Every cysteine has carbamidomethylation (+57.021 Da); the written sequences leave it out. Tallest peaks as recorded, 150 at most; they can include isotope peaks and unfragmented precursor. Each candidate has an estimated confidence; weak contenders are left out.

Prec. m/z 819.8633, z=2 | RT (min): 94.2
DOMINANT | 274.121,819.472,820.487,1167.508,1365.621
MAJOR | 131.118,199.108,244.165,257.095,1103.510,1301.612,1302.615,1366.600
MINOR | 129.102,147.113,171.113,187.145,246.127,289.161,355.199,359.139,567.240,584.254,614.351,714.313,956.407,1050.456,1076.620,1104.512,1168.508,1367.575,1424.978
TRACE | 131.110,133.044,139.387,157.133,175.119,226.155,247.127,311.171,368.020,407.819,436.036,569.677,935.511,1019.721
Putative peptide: ICPTPNNQFM(ox)MGGR
Estimated confidence: 50%
Lower-ranked matches: ICPTPNNQFMM(ox)GGR, probability 50%
Measured neutral mass: 1637.712 Da
Peak assignments for the first candidate:
175.119  y1 +R
289.161  y3 +GG
567.240  y5 +M(ox)M
714.313  y6 +F
956.407  y8 +NQ
1167.508  y10 +PN
584.254  y10²⁺
1365.621  y12 +PT
274.121  b2 +IC
1103.510  y10-CH4SO
1301.612  y12-CH4SO
246.127  a2
359.139  internal-CPT
133.044  imm C(cam)
1104.512  y10-CH4SO+i
1168.508  y10+i
1302.615  y12-CH4SO+i

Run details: Sampled organism(s): Homo sapiens. Sample conditions: strain: HEK293T; material: cells; method: Q Exactive, data-dependent MS/MS. The sample was digested using trypsin. The peptide ions were fragmented by HCD.